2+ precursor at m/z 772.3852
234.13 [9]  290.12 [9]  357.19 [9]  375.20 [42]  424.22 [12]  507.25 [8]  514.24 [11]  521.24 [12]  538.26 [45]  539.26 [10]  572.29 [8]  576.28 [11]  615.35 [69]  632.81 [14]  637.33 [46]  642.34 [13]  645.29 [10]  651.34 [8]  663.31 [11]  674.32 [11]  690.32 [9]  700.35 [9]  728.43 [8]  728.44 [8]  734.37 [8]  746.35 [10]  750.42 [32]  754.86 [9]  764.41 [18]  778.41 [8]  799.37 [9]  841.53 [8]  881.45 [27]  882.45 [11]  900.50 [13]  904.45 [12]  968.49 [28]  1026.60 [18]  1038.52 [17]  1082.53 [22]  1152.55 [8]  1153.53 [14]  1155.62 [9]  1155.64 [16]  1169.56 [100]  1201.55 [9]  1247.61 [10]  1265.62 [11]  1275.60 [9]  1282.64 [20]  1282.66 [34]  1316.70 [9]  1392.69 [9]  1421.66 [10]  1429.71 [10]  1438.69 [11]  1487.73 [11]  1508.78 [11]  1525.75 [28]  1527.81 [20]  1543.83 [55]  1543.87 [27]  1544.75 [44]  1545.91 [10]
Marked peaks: 424.22 y3 +NYK; 538.26 y4 +N; 637.33 y5 +V; 750.42 y6 +L; 881.45 y7 +M; 968.49 y8 +S; 1082.53 y9 +N; 1169.56 y10 +S; 1282.64 y11 +L; 1429.71 y12 +F; 375.20 b3 +NFL; 576.28 b5 +SN; 663.31 b6 +S; 521.24 y4-17; 1152.55 y10-17; 1265.62 y11-17; 357.19 b3-18; 234.13 a2
Peptide candidates:
  NFLSNSMLVNNYK 99%
Modifications: none
Formula: C68H106N18O21S
Calculated monoisotopic mass: 1542.7501 Da
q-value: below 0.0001
Protein: Streptolysin O (D1632_04105, A0A3M7LGB3)
Location: 477-489
Taxon: Chryseobacterium nematophagum
Measured neutral mass: 1542.756 Da
Order taken from the database: N11-K13

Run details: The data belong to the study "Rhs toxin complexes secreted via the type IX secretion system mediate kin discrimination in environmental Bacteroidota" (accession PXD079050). Sample species: Chryseobacterium nematophagum. Sample details: material: culture supernatant (secreted proteins); time: overnight culture; extract: TCA precipitation. The digestion used trypsin. MS/MS acquired on timsTOF HT.